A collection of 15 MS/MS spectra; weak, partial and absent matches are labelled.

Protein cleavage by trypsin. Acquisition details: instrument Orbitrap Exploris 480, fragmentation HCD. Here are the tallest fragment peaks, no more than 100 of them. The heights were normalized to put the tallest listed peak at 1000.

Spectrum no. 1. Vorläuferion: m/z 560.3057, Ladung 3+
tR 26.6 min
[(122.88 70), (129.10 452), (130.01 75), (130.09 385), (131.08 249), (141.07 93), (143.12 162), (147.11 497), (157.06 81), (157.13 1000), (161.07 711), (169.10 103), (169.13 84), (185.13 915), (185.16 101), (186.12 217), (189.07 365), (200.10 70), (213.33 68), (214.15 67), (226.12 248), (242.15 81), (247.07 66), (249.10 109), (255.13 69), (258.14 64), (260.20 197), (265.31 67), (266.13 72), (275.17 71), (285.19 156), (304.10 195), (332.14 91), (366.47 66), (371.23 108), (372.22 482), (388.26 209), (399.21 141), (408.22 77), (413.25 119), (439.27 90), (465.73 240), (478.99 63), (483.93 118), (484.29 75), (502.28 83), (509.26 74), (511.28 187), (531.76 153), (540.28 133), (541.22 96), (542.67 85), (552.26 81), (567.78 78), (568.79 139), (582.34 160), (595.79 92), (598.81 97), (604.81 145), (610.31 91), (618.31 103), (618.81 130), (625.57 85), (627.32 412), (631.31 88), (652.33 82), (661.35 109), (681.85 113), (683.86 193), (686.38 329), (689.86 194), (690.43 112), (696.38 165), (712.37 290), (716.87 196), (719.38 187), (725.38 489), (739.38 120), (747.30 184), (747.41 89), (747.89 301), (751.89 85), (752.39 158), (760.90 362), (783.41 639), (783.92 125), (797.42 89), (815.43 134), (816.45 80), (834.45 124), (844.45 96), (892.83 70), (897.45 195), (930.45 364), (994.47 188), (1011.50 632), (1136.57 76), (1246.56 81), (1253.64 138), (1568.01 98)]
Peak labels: y1+ 147.11, y2+ 260.20, y3+ 388.26, y5+ 582.34, y6+ 696.38, y7+ 783.41, y8+ 897.45, y9+ 1011.50, y10+ 1253.64, y10++ 627.32, y11++ 683.86, y12++ 712.37, y13++ 747.89, b2+ 185.13, y1-H2O+ 129.10, y1-NH3+ 130.09, y3-NH3+ 371.23, y9-NH3+ 994.47, y10-H2O++ 618.31, y10-NH3++ 618.81, y13-NH3++ 739.38, a2+ 157.13, internal AAG 200.10, internal AGI 242.15, internal GIK(+114.04) 413.25, internal AGIK(+114.04) 484.29
Suggested sequence: IAAGIK(+114.04)NNSNGHQLK (prob. 99%)
Modifications: a diglycine remnant of ubiquitin on K6; Explained intensity: 42%; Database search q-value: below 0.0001

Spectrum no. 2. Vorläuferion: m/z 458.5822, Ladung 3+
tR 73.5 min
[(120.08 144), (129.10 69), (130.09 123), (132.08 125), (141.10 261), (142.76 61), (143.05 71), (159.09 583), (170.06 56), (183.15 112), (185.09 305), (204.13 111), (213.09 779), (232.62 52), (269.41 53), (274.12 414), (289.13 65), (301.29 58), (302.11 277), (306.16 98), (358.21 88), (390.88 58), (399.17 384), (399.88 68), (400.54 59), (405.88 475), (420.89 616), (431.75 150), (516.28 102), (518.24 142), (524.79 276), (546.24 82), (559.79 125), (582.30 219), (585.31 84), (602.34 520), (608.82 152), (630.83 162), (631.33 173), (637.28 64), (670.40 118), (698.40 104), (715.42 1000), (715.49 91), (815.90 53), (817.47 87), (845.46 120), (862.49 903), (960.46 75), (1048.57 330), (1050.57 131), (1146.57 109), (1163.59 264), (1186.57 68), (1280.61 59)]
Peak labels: none made
Suggested sequence: none found

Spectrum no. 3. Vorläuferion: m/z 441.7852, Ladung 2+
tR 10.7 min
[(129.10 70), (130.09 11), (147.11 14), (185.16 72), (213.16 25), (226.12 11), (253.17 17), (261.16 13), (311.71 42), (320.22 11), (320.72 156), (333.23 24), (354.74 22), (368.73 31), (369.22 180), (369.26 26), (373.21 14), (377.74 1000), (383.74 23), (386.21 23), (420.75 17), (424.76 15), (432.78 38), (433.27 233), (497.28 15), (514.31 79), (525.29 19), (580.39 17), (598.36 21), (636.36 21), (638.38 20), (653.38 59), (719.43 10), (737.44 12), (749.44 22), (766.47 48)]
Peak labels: y1+ 147.11, y2+ 261.16, y4+ 514.31, b2+ 213.16, b3+ 369.26, b5++ 311.71, b6++ 368.73, y1-H2O+ 129.10, y1-NH3+ 130.09, y4-NH3+ 497.28, y5-NH3+ 653.38, y6-NH3+ 766.47, y6-NH3++ 383.74, b6-NH3+ 719.43, a2+ 185.16, parent-H2O++ 432.78, parent-NH3++ 433.27
Suggested sequence: VLRPRNK (prob. 65%); or something else (prob. 35%)

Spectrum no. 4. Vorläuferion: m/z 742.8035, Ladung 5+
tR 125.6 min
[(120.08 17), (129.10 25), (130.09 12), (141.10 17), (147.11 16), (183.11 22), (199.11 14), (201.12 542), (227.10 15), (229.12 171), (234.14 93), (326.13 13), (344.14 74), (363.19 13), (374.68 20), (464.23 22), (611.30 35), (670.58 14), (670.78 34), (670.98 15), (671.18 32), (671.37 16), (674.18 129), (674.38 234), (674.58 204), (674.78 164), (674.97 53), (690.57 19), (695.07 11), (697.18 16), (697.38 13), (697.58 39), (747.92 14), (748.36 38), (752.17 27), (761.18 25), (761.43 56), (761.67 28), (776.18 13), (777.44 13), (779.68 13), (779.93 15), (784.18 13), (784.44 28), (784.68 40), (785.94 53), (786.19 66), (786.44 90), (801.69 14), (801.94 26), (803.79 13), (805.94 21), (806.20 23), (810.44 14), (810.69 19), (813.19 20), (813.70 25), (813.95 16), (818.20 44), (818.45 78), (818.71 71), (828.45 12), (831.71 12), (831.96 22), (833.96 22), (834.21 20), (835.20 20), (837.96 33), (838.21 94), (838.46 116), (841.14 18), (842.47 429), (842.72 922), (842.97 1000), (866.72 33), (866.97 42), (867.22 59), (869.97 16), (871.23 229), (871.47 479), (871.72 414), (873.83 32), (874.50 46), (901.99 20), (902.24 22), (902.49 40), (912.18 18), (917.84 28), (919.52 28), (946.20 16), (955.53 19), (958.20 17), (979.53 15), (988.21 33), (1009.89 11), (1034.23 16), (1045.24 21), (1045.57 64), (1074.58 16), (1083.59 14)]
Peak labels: y1+ 147.11, y2+ 234.14, y3+ 363.19, y4+ 464.23, y5+ 611.30, y6+ 748.36, y6++ 374.68, y29^5 674.18, y30^5 697.18, b2+ 229.12, b3+ 344.14, b26+++ 988.21, y1-H2O+ 129.10, y1-NH3+ 130.09, y19-H2O++ 1083.59, b3-H2O+ 326.13, a2+ 201.12, Imm-F 120.08, y29^5 isotope 674.38, y29^5 2nd isotope 674.58, y29^5 3rd isotope 674.78, y30^5 isotope 697.38, y30^5 2nd isotope 697.58
Suggested sequence: DLDPEVFQRLVITARSIAIMRPNNLVHFTESK (prob. 90%)
Modifications: none; Explained intensity: 26%; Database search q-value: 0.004

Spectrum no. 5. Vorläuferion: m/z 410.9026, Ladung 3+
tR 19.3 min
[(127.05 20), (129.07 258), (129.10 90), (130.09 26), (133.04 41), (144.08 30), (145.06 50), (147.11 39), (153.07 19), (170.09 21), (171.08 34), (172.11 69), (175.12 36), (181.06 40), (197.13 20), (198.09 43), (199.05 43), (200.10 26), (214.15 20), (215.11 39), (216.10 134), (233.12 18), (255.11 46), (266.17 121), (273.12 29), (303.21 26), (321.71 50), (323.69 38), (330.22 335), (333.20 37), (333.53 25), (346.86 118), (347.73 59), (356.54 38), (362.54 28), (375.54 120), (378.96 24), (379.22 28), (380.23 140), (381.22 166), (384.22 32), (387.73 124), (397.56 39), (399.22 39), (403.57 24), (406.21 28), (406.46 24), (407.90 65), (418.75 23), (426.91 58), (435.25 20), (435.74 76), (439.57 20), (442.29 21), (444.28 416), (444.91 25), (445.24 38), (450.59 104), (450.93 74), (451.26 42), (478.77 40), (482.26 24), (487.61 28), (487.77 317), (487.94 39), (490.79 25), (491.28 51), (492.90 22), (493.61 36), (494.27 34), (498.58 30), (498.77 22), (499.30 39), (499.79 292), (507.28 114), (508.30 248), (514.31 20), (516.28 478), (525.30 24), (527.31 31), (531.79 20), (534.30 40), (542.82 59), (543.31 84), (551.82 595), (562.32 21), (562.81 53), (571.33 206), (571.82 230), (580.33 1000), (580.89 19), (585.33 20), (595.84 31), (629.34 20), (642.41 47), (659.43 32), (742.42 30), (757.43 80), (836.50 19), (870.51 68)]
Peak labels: y1+ 175.12, y5++ 323.69, y6++ 380.23, y7++ 444.28, y8++ 508.30, y9++ 551.82, y10++ 580.33, b2+ 129.07, b3+ 216.10, b6+ 585.33, y5-NH3+ 629.34, y6-NH3+ 742.42, y7-NH3+ 870.51, y8-H2O++ 499.30, y8-NH3++ 499.79, y9-H2O++ 542.82, y9-NH3++ 543.31, y10-H2O++ 571.33, y10-NH3++ 571.82, b3-H2O+ 198.09, internal GS-H2O 127.05, internal GS 145.06, internal GSQ-H2O 255.11, internal GSQ 273.12
Suggested sequence: AGSQKLWSVVR (prob. 80%); or something else (prob. 20%)

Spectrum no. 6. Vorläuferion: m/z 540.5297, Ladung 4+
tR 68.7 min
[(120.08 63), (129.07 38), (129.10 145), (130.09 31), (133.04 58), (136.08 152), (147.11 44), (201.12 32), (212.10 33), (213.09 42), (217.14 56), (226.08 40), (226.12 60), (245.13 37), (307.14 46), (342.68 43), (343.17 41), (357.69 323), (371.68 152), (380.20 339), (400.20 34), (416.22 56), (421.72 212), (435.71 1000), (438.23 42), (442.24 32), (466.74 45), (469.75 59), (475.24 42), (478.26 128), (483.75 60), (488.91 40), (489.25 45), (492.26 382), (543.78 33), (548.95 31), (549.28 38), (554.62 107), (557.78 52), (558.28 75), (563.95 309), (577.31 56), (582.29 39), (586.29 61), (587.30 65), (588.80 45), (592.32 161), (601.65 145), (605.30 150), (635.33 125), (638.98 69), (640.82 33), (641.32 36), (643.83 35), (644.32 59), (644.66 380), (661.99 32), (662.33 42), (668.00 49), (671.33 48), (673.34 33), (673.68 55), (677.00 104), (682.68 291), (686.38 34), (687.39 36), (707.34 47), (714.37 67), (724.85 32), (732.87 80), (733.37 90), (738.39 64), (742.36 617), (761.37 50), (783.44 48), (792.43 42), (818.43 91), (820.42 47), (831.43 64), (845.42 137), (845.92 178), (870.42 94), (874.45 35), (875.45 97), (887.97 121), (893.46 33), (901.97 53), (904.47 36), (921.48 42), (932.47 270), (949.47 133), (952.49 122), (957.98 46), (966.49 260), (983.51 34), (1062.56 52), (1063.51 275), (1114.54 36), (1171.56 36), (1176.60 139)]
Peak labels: y1+ 147.11, y5+ 707.34, y6+ 820.42, y8+ 1063.51, y9+ 1176.60, y9++ 588.80, b6+ 742.36, b6++ 371.68, b7++ 400.20, b8+ 870.42, b8++ 435.71, b9+ 983.51, b9++ 492.26, y1-H2O+ 129.10, y1-NH3+ 130.09, b9-NH3+ 966.49, b9-NH3++ 483.75, a6+ 714.37, Imm-C(cam) 133.04
Suggested sequence: DEQRGRGALLQDIC(+57.02)K(+114.04)GTK (prob. 90%)
Modifications: carbamidomethylation on C14 and a diglycine remnant of ubiquitin on K15; Explained intensity: 34%; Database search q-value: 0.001

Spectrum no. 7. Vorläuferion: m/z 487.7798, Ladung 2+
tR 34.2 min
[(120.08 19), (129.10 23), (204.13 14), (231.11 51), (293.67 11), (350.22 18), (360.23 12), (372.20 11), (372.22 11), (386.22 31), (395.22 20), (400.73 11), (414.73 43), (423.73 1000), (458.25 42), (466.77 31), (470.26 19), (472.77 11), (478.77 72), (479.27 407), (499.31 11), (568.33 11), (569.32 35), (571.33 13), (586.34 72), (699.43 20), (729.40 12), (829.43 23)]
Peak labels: y2+ 204.13, y3+ 360.23, b3+ 372.20, b6++ 386.22, b7++ 414.73, y1-H2O+ 129.10, y4-NH3+ 499.31, y5-NH3+ 586.34, y5-NH3++ 293.67, y6-NH3+ 699.43, y6-NH3++ 350.22, a2+ 231.11, parent-H2O++ 478.77, parent-NH3++ 479.27, Imm-F 120.08
Suggested sequence: (-17.03)-QFLSRRGK (prob. 85%); or something else (prob. 15%)
Modifications: cyclisation to pyroglutamate on the N-terminus; Explained intensity: 40%; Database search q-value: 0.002

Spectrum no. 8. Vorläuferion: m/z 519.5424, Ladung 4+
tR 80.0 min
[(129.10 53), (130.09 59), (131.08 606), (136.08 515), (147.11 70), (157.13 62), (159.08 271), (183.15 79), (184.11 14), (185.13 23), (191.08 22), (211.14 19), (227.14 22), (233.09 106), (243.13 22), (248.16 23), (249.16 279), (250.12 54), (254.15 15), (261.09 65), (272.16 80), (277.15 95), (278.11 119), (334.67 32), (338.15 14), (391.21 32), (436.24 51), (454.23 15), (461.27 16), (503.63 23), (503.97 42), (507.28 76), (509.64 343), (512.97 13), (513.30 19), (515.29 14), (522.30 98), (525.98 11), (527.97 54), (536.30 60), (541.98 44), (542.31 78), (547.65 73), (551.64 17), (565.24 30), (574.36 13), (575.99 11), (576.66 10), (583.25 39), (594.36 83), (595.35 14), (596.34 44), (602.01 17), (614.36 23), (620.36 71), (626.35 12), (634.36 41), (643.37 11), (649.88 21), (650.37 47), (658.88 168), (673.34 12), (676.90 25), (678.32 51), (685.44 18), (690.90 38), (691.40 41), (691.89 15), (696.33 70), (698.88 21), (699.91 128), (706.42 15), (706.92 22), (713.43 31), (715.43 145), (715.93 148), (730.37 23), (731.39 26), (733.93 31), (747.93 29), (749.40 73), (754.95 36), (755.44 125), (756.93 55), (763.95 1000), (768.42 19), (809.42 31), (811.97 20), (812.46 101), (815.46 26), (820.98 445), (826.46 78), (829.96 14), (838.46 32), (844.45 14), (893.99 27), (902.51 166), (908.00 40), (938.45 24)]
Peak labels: y1+ 147.11, y4+ 461.27, y5+ 574.36, y10++ 594.36, y11++ 658.88, y12++ 715.43, y13++ 763.95, y13+++ 509.64, y14++ 820.98, y14+++ 547.65, y15++ 902.51, y15+++ 602.01, b2+ 159.08, b3+ 272.16, y1-H2O+ 129.10, y1-NH3+ 130.09, y6-NH3+ 713.43, y11-H2O++ 649.88, y11-NH3++ 650.37, y12-H2O++ 706.42, y12-NH3++ 706.92, y13-H2O++ 754.95, y13-NH3++ 755.44, y14-H2O++ 811.97, y14-NH3++ 812.46, y15-NH3++ 893.99, b3-H2O+ 254.15, a2+ 131.08, parent-NH3++++ 515.29, internal AL-CO 157.13, internal PL-CO 183.15, internal AL 185.13, internal PL 211.14, internal LE 243.13, internal LY-CO 249.16, internal YN-CO 250.12, internal LY 277.15, internal YN 278.11, Imm-Y 136.08, y12++ isotope 715.93
Suggested sequence: SALYNPLELSTRRLNSIK (prob. 90%)
Modifications: none; Explained intensity: 72%; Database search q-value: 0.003

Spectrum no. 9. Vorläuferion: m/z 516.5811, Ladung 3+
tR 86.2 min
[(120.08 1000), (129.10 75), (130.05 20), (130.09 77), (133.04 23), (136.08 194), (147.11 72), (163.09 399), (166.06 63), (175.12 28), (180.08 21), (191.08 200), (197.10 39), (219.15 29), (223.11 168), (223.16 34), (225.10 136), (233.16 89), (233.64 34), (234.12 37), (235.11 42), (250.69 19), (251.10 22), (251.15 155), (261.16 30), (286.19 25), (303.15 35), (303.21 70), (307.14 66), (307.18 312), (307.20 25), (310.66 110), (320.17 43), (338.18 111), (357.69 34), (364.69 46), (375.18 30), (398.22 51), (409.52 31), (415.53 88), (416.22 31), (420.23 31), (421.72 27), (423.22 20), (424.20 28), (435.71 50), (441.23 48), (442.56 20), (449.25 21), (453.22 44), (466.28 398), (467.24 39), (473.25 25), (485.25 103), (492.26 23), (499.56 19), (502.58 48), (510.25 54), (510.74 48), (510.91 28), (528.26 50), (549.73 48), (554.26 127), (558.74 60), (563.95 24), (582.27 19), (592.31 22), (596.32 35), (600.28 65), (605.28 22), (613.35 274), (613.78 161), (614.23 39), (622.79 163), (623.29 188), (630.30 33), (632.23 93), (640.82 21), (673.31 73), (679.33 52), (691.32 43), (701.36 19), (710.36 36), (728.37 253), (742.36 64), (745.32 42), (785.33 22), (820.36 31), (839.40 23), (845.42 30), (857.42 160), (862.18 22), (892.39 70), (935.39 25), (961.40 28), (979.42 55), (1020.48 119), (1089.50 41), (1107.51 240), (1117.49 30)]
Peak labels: none made
Suggested sequence: unidentified

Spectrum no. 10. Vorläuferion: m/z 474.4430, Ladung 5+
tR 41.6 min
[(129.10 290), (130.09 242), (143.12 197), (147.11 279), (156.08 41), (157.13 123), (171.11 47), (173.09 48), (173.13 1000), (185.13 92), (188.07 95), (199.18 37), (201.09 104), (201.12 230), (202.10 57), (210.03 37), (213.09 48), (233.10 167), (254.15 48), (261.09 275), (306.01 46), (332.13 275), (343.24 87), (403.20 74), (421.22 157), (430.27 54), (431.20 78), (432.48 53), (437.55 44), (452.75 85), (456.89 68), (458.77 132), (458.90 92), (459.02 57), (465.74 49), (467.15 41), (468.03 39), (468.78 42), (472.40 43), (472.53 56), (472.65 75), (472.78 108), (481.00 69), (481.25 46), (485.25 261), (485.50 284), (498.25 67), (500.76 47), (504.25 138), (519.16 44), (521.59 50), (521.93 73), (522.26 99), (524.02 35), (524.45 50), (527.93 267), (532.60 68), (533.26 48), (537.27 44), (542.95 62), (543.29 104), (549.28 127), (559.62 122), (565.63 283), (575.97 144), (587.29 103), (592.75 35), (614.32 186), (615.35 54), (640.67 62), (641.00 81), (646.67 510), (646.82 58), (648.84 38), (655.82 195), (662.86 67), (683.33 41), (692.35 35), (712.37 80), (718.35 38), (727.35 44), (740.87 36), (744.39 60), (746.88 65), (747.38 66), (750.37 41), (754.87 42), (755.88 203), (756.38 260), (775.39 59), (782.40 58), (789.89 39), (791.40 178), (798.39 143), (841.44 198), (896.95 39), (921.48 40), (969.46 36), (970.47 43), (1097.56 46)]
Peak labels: y1+ 147.11, y3+ 343.24, y4+ 430.27, y6+ 615.35, y7+ 744.39, y8+ 841.44, y8++ 421.22, y14+++ 542.95, y15+++ 575.97, y16+++ 614.32, y17+++ 646.67, b2+ 261.09, b3+ 332.13, b4+ 431.20, y1-H2O+ 129.10, y1-NH3+ 130.09, a2+ 233.10, a4+ 403.20, internal ERKE 543.29
Suggested sequence: MEAVPDVERKEDKPEGQSPVK (prob. 99%)
Modifications: none; Explained intensity: 30%; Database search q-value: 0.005

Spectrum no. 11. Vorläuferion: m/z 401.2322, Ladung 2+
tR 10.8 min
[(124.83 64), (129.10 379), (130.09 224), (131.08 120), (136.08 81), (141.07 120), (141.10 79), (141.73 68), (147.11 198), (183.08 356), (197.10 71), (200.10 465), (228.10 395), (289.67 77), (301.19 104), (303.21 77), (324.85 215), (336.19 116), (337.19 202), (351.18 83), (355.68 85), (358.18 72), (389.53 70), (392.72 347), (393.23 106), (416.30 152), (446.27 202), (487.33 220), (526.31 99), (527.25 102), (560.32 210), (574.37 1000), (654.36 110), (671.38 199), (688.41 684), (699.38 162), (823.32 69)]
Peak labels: y1+ 147.11, y4+ 446.27, y5+ 574.37, y6+ 688.41, b2+ 228.10, b5+ 527.25, y1-H2O+ 129.10, y1-NH3+ 130.09, y6-NH3+ 671.38, y6-NH3++ 336.19, a2+ 200.10, parent-NH3++ 392.72
Suggested sequence: (+42.01)-ANKGNKK (prob. 90%)
Modifications: acetylation on the N-terminus; Explained intensity: 58%; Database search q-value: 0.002

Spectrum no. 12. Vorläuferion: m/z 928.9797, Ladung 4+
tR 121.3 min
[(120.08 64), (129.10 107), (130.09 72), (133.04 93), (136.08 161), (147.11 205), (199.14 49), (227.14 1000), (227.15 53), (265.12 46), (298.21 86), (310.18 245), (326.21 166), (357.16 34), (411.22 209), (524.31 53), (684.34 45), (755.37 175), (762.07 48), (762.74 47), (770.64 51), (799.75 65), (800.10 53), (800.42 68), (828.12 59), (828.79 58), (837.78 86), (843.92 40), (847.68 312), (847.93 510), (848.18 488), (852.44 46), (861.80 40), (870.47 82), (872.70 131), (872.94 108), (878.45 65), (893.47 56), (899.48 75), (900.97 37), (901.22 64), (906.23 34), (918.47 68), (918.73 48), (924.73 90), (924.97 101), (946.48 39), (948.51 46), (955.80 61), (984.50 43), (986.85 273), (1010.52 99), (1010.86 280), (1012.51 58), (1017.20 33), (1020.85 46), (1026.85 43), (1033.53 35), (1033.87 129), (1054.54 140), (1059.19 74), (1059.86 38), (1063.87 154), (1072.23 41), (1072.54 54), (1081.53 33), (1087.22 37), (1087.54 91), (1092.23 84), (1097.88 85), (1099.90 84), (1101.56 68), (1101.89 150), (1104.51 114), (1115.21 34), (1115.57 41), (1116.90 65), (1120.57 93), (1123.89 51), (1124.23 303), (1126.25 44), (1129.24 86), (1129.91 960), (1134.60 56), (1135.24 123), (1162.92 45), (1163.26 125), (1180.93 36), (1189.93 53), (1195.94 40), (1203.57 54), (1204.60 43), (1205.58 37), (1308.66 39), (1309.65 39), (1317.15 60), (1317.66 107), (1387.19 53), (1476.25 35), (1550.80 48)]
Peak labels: y1+ 147.11, y2+ 310.18, y3+ 411.22, y4+ 524.31, y5+ 684.34, y6+ 755.37, y9+ 1104.51, y10+ 1203.57, y29+++ 1129.91, y29++++ 847.68, y30+++ 1162.92, b2+ 227.14, b3+ 326.21, b21+++ 799.75, b23+++ 870.47, b24+++ 899.48, b25+++ 948.51, b26+++ 986.85, b27+++ 1010.52, b28+++ 1063.87, b29+++ 1101.56, b30+++ 1135.24, y1-H2O+ 129.10, y1-NH3+ 130.09, a2+ 199.14, a3+ 298.21, parent-NH3++++ 924.73, internal TY 265.12, internal GMAP 357.16, Imm-F 120.08, Imm-C(cam) 133.04, Imm-Y 136.08, y29++++ isotope 847.93, y29++++ 2nd isotope 848.18, parent-NH3++++ isotope 924.97, b27+++ isotope 1010.86, b29+++ isotope 1101.89, y30+++ isotope 1163.26
Suggested sequence: (+42.01)-ALVPVGMAPRQMRVNRC(+57.02)IFASIVSFDAC(+57.02)ITYK (prob. 90%)
Modifications: acetylation on the N-terminus, carbamidomethylation on C17 and carbamidomethylation on C28; Explained intensity: 65%; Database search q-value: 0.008

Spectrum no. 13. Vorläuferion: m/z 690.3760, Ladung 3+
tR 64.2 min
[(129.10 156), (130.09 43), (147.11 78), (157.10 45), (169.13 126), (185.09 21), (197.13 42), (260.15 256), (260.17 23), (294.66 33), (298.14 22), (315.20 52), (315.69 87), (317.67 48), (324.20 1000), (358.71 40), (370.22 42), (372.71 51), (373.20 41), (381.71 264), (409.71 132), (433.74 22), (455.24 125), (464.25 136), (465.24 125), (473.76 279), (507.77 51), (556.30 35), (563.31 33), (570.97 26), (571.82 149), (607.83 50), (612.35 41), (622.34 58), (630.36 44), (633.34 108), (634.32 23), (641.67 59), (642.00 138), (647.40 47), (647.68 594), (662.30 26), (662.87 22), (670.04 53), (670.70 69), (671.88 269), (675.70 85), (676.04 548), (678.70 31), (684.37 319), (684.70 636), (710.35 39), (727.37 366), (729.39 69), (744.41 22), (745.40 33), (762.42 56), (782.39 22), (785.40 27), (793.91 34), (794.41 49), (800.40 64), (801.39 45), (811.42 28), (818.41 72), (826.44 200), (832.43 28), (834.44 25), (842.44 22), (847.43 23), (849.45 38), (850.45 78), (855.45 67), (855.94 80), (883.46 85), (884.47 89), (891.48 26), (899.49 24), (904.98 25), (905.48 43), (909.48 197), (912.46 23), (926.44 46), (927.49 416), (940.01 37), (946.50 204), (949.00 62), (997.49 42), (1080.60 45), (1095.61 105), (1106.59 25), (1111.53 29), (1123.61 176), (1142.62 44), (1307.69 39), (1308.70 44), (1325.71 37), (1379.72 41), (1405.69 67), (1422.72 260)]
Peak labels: none made
Suggested sequence: no peptide assigned

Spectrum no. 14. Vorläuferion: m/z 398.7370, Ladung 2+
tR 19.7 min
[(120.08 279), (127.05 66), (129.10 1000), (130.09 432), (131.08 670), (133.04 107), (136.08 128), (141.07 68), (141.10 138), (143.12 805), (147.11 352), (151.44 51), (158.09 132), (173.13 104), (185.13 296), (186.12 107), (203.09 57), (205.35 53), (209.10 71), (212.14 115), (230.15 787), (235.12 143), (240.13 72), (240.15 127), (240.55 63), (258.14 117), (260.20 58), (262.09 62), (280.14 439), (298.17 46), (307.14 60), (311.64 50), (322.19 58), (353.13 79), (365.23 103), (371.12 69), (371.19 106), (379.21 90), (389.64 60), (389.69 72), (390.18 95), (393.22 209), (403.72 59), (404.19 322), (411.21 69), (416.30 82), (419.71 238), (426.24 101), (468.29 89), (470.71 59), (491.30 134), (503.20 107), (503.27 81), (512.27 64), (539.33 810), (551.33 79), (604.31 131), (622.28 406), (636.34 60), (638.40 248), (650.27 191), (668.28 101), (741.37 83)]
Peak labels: y1+ 147.11, y2+ 260.20, y4+ 468.29, y5+ 539.33, b2+ 258.14, y1-H2O+ 129.10, y1-NH3+ 130.09, b2-H2O+ 240.13, a2+ 230.15, internal AAH 280.14, internal AHI 322.19, internal AAHI 393.22
Suggested sequence: KEAAHIK (prob. 35%); or something else (prob. 65%)

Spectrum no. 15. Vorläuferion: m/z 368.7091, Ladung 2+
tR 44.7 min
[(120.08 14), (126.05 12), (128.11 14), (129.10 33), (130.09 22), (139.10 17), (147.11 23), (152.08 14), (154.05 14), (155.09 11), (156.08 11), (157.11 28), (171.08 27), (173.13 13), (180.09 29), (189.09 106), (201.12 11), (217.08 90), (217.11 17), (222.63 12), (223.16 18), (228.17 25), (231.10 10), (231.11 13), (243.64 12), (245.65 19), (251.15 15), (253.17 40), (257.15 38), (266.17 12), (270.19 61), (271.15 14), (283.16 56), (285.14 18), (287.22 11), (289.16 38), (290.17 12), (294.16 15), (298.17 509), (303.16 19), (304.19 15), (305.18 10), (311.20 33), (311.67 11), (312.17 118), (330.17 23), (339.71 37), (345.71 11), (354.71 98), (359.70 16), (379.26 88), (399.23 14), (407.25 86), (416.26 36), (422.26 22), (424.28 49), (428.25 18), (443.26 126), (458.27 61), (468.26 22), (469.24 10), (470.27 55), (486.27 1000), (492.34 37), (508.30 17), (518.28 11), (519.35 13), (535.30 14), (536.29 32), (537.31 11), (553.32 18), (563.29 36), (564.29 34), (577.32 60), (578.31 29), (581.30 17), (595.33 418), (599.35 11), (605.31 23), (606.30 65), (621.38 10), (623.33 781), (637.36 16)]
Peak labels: none made
Suggested sequence: unknown